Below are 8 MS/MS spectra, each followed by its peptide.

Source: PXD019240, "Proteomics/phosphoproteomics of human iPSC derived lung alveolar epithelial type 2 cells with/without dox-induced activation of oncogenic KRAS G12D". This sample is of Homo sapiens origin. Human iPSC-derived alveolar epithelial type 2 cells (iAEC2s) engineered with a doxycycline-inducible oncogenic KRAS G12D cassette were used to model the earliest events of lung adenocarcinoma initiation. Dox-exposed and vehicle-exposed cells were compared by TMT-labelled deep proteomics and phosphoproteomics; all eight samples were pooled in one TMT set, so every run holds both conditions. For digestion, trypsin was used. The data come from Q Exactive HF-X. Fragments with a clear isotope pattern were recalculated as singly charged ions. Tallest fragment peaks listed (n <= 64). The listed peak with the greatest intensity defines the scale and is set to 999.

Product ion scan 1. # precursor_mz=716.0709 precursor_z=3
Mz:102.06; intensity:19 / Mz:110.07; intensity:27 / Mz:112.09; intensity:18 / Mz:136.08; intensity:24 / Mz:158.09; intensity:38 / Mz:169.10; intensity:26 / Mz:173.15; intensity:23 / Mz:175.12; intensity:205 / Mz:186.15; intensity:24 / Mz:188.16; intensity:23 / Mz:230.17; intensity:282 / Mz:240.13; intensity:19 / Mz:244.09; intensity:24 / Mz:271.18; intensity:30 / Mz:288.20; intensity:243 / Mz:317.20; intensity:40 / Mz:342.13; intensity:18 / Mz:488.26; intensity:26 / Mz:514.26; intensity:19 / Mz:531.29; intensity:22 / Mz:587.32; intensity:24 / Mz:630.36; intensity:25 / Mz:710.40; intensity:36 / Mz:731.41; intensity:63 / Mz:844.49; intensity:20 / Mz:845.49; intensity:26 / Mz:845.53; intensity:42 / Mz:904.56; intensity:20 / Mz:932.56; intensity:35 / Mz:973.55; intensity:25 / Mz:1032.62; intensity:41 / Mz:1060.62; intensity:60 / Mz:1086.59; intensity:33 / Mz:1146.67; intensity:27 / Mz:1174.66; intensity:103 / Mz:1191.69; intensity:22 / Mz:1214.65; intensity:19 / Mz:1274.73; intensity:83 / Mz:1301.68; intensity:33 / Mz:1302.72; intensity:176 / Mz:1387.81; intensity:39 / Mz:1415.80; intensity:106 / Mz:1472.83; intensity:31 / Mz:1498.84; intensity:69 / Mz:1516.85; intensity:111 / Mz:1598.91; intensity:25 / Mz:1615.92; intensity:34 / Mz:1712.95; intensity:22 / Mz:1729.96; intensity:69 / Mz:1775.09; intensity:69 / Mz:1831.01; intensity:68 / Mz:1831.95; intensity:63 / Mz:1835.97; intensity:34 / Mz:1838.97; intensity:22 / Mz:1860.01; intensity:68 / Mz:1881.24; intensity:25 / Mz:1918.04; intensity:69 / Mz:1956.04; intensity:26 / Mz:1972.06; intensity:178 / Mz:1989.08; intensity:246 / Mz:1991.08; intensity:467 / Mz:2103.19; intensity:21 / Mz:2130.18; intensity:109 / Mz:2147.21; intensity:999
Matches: {"(+229.16)-SGGGK(+229.16)SQNQLTVNELR": "confident"}
Elemental formula: C84[13C]8H158N26[15N]2O30; Precursor error: +0.0 ppm; Matched intensity: 43%; Protein match: Lysine-specific demethylase 5B (KDM5B, Q9UGL1); Precursor neutral mass: 2145.191 Da
Marked peaks: y1 175.12 | y2 288.20 | y4 531.29 | y5 630.36 | y6 731.41 | y7 844.49 | y9 1086.59 | y10 1214.65 | y11 1301.68 | b1 317.20 | b5 845.53 | b6 932.56 | b7 1060.62 | b8 1174.66 | b9 1302.72 | b10 1415.80 | b11 1516.85 | b12 1615.92 | b13 1729.96 | y1-NH3 158.09 | y2-NH3 271.18 | y4-NH3 514.26 | b11-H2O 1498.84 | b13-NH3 1712.95 | a6 904.56 | a7 1032.62 | a8 1146.67 | a9 1274.73 | a10 1387.81 | p-NH3^3+ 710.40 | imm E 102.06 | imm R-NH3 112.09 | tag ion 230.17

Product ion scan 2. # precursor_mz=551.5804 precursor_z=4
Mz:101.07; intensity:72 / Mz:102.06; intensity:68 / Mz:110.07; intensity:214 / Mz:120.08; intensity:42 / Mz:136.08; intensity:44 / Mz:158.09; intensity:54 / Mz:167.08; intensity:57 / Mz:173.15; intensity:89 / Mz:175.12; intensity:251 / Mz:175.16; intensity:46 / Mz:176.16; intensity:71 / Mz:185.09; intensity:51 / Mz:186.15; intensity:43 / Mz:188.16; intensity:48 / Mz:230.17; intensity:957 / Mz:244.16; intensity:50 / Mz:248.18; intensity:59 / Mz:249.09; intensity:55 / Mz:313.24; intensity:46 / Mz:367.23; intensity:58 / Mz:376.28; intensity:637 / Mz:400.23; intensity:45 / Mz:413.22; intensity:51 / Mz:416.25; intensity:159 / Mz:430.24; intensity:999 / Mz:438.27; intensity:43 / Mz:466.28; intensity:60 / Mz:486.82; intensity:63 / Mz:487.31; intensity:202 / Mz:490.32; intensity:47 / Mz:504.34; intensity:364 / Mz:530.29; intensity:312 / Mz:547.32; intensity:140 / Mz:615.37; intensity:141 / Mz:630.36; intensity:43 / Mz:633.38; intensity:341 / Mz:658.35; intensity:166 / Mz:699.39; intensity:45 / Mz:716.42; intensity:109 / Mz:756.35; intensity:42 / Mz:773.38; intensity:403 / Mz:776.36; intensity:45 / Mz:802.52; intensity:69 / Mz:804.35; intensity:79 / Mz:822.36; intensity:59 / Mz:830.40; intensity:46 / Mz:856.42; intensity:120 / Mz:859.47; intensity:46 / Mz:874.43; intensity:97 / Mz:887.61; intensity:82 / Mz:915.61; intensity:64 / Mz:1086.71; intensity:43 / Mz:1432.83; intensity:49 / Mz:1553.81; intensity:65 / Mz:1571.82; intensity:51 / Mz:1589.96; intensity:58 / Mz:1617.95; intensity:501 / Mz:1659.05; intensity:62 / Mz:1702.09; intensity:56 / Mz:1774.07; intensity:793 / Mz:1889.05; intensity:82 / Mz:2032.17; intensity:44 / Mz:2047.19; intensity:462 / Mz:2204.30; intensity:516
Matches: {"(+229.16)-TK(+229.16)NLGLSK(+229.16)EDPASR": "fairly confident"}
Elemental formula: C87[13C]12H170N23[15N]3O29; Precursor error: -0.7 ppm; Matched intensity: 36%; Protein match: Endosome-associated-trafficking regulator 1 (ENTR1, Q96C92); Precursor neutral mass: 2202.292 Da
Marked peaks: y1 175.12 | y4 430.24 | b3 802.52 | b4 915.61 | b5^2+ 486.82 | b9 1659.05 | b10 1774.07 | y1-NH3 158.09 | y4-NH3 413.22 | a4 887.61 | p-NH3^4+ 547.32 | internal K(+229.16)EDP 699.39 | imm E 102.06 | tag ion 230.17

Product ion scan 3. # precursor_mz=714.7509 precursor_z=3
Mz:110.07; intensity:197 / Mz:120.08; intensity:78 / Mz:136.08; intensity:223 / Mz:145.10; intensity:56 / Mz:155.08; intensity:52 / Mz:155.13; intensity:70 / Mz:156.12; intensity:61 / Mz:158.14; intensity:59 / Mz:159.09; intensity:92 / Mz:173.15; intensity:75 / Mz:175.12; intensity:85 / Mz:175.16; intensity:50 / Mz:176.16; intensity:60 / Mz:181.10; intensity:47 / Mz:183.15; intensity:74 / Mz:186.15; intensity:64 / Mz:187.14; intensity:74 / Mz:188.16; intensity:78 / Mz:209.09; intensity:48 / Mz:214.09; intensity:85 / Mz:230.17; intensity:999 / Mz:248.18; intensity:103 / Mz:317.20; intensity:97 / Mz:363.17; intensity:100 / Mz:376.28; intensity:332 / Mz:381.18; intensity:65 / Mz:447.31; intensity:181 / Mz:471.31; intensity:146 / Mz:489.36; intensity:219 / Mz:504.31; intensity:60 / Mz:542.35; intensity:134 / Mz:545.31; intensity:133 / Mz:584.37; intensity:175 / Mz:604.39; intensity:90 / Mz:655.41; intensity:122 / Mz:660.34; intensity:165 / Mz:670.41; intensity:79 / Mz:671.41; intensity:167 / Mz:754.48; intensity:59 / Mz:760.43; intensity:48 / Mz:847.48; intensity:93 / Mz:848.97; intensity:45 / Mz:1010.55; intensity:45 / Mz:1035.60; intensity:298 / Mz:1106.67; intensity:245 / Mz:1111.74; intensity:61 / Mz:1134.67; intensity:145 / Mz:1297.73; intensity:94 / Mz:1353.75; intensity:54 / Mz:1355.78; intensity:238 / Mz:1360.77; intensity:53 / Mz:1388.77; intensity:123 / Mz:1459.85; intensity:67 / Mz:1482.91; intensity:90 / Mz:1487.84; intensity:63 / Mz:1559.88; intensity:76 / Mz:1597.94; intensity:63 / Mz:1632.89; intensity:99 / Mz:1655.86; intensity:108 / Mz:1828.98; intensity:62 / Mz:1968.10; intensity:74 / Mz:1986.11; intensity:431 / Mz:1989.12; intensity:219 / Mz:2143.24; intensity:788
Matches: {"(+229.16)-SIDDLEEK(+229.16)VAHAK(+229.16)": "confident"}
Elemental formula: C86[13C]12H163N20[15N]3O29; Precursor error: +0.4 ppm; Matched intensity: 34%; Precursor neutral mass: 2141.231 Da
Marked peaks: y1 376.28 | y2 447.31 | y3 584.37 | y4 655.41 | y5 754.48 | y6 1111.74 | y9 1482.91 | y10 1597.94 | b1 317.20 | b3 545.31 | b4 660.34 | b8 1388.77 | b9 1487.84 | a8 1360.77 | a9 1459.85 | imm H 110.07 | tag ion 230.17

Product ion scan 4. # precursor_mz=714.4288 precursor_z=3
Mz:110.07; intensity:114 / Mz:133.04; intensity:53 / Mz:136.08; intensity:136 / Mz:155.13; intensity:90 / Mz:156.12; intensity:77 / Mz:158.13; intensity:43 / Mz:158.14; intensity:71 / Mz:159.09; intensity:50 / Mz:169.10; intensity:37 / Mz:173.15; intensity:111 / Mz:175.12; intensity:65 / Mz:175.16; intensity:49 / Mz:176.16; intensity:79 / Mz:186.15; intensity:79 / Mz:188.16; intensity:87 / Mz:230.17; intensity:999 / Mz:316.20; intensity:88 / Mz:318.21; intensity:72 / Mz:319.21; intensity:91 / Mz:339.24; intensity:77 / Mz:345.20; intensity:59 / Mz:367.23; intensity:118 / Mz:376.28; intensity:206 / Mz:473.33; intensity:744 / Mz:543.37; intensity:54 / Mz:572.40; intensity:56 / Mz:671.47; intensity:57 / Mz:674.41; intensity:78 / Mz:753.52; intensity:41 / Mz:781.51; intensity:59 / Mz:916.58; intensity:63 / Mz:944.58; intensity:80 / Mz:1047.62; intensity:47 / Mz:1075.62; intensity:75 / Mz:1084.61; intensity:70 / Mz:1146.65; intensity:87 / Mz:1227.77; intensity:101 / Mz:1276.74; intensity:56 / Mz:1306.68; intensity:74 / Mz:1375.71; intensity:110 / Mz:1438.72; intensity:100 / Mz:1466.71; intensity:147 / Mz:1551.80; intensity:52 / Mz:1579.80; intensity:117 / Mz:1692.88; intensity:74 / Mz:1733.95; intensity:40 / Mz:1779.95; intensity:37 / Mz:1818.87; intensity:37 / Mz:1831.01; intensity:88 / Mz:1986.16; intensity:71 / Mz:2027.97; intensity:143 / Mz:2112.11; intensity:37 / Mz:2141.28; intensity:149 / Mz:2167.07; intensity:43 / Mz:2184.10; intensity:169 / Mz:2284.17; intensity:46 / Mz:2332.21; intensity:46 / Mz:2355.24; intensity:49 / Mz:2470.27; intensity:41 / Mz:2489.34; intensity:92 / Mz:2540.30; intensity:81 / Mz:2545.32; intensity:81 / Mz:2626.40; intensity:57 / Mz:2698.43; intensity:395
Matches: {"(+229.16)-DVIVK(+229.16)VDQIC(+57.02)HK(+229.16)": "fairly confident"}
Elemental formula: C87[13C]12H168N21[15N]3O25S; Precursor error: -0.1 ppm; Matched intensity: 24%; Protein match: SUMO-activating enzyme subunit 1 (SAE1, Q9UBE0); Precursor neutral mass: 2140.265 Da
Marked peaks: y1 376.28 | b1 345.20 | b7 1227.77 | p 2141.28 | imm H 110.07 | imm C(cam) 133.04 | tag ion 230.17

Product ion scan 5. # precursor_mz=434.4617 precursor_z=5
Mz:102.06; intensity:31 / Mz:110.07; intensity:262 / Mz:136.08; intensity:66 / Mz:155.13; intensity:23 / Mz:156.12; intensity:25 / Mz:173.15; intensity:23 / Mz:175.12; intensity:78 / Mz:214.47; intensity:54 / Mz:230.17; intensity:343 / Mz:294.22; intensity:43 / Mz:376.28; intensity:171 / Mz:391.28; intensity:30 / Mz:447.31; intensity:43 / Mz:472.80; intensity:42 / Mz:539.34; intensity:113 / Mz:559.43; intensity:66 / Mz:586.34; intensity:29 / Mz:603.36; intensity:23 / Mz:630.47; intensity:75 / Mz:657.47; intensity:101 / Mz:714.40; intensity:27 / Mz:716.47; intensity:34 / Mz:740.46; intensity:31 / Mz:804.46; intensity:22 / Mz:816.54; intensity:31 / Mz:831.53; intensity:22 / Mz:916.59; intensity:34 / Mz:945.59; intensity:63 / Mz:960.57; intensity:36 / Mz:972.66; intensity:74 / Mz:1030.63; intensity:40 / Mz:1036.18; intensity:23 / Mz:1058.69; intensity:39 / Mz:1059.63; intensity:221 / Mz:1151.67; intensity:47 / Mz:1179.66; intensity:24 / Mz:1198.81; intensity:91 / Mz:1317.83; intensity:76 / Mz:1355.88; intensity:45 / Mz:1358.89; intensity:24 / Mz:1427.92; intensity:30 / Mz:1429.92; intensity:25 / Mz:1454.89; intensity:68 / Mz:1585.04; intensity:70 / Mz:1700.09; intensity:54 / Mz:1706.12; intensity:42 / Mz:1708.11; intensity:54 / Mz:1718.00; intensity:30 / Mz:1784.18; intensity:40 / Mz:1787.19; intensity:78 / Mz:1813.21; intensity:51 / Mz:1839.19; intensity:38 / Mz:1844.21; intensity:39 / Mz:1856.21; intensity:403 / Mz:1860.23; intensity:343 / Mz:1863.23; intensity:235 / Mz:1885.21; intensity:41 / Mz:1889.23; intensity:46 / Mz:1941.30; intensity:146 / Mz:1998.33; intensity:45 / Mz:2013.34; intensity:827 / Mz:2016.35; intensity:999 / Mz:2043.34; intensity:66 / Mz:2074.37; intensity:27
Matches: {"(+229.16)-VAEGQHK(+229.16)EAK(+229.16)LDR": "fairly confident"}
Elemental formula: C86[13C]12H165N24[15N]3O27; Precursor error: +1.8 ppm; Matched intensity: 15%; Protein match: Lon protease homolog 2, peroxisomal (LONP2, Q86WA8); Precursor neutral mass: 2167.272 Da
Marked peaks: y1 175.12 | y5 831.53 | y6 960.57 | y7 1317.83 | y8 1454.89 | b4 586.34 | b5 714.40 | imm E 102.06 | imm H 110.07 | tag ion 230.17

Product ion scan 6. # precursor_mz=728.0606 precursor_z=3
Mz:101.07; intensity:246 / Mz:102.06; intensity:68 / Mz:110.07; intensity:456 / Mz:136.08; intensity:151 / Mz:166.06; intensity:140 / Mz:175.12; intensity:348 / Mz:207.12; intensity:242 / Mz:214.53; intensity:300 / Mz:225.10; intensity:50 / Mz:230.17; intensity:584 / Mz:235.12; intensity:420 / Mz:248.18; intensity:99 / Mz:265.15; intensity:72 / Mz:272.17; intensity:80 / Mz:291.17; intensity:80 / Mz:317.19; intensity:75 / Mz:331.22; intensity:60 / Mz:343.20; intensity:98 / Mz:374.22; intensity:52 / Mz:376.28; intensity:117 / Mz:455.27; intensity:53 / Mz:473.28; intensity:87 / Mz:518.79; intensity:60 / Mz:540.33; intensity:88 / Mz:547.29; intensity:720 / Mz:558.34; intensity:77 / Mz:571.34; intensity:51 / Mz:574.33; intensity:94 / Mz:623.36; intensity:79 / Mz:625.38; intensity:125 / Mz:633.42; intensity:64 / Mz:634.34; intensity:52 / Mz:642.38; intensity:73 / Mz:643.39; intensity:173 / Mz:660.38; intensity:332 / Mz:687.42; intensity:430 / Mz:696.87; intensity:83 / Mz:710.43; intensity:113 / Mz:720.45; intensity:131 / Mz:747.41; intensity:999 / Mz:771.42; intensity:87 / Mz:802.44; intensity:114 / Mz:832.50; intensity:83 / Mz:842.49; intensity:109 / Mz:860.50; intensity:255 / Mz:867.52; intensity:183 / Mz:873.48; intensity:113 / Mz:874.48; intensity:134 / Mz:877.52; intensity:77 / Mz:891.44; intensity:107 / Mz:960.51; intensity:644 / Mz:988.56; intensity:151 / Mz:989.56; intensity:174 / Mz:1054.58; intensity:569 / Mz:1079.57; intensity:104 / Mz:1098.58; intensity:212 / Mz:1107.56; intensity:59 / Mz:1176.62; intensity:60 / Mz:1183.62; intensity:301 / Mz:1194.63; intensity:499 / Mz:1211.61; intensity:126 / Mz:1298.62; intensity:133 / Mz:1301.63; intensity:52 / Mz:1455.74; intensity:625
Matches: {"(+229.16)-TTDLSIQPHSADLTVQAR": "confident"}
Elemental formula: C90[13C]4H157N26[15N]O32; Precursor error: +0.3 ppm; Matched intensity: 59%; Protein match: Protein AHNAK2 (AHNAK2, Q8IVF2); Precursor neutral mass: 2181.160 Da
Marked peaks: y1 175.12 | y3 374.22 | y4 473.28 | y5 574.33 | y6 687.42 | y7 802.44 | y8 873.48 | y9 960.51 | y11 1194.63 | b1 331.22 | b3 547.29 | b4 660.38 | b5 747.41 | b6 860.50 | b7 988.56 | y4-H2O 455.27 | y10-H2O 1079.57 | y11-H2O 1176.62 | b6-H2O 842.49 | a6 832.50 | internal PH-CO 207.12 | internal HS 225.10 | internal PH 235.12 | imm Q 101.07 | imm H 110.07 | tag ion 230.17 | b7 isotope 989.56

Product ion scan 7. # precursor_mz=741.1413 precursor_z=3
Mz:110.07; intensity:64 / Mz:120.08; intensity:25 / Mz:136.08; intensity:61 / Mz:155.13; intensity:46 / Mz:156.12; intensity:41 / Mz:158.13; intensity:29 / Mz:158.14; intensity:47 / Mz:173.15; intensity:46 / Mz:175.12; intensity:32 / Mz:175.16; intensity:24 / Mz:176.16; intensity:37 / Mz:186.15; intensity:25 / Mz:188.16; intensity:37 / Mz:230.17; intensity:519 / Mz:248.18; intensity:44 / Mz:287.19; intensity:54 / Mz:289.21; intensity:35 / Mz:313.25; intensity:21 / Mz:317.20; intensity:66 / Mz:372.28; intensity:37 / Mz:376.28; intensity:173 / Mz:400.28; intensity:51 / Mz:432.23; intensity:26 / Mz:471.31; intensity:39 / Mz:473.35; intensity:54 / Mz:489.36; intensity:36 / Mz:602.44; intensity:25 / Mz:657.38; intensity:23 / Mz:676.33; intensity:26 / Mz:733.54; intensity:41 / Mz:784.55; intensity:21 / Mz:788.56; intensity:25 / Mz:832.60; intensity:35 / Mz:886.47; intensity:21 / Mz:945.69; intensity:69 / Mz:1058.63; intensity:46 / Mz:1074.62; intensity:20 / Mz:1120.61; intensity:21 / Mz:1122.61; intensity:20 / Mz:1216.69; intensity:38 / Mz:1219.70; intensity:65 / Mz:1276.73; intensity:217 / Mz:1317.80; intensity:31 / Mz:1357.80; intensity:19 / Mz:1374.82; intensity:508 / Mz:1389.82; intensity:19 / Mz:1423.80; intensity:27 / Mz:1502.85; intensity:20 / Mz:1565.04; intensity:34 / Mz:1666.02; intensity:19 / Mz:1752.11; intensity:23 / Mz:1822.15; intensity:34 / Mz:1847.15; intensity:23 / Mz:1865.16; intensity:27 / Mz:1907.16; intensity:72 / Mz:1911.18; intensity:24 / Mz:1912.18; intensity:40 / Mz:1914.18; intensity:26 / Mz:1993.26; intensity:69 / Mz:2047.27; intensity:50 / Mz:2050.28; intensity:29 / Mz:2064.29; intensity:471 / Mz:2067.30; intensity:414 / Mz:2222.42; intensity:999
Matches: {"(+229.16)-GIAGEK(+229.16)FDIVK(+229.16)K(+229.16)": "confident"}
Elemental formula: C92[13C]16H181N19[15N]4O25; Precursor error: +0.2 ppm; Matched intensity: 27%; Protein match: Arfaptin-2 (ARFIP2, P53365); Precursor neutral mass: 2220.402 Da
Marked peaks: y1 376.28 | y2 733.54 | y3 832.60 | y4 945.69 | y4^2+ 473.35 | y7 1565.04 | y10 1822.15 | b1 287.19 | b2 400.28 | b3 471.31 | b5 657.38 | b8 1276.73 | b9 1389.82 | a2 372.28 | imm F 120.08 | tag ion 230.17

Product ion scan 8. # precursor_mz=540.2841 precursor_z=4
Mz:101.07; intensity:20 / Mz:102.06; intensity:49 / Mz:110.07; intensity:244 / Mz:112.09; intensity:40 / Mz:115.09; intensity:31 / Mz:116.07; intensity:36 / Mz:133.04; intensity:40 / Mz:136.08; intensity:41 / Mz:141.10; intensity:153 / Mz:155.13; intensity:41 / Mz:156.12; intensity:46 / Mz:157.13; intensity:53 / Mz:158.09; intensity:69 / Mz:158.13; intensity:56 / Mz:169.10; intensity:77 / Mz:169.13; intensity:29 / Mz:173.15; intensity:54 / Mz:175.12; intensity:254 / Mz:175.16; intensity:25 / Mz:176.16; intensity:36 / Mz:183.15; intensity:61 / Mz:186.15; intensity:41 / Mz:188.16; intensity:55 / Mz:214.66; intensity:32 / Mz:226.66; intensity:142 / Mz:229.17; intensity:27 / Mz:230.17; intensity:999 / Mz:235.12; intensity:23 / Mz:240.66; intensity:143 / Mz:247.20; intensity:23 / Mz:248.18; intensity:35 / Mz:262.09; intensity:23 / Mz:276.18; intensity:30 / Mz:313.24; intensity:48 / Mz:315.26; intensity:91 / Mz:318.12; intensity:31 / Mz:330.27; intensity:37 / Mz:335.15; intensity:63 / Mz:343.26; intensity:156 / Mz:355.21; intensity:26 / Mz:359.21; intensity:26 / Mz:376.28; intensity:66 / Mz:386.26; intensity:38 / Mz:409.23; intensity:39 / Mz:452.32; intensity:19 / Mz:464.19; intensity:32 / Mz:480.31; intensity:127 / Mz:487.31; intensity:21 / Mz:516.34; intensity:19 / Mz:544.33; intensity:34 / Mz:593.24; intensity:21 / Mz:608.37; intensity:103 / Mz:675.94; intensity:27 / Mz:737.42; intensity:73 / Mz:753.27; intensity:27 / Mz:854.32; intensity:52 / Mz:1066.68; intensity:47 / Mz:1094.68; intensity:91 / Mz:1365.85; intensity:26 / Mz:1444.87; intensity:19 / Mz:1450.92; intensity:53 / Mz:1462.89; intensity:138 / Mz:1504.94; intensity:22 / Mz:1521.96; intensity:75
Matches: {"(+229.16)-IHAGEK(+229.16)PITC(+57.02)EEC(+57.02)R": "confident"}
Elemental formula: C85[13C]8H154N24[15N]2O28S2; Precursor error: -0.2 ppm; Matched intensity: 61%; Protein match: Zinc finger protein 141 (ZNF141, Q15928); Precursor neutral mass: 2157.107 Da
Marked peaks: y1 175.12 | y2 335.15 | y3 464.19 | y4 593.24 | y5 753.27 | y6 854.32 | b1 343.26 | b2 480.31 | b2^2+ 240.66 | b3^2+ 276.18 | b4 608.37 | b5 737.42 | b6 1094.68 | y1-NH3 158.09 | y2-NH3 318.12 | a1 315.26 | a2 452.32 | a6 1066.68 | internal GEK(+229.16) 544.33 | imm E 102.06 | imm H 110.07 | imm R-NH3 112.09 | imm C(cam) 133.04 | tag ion 230.17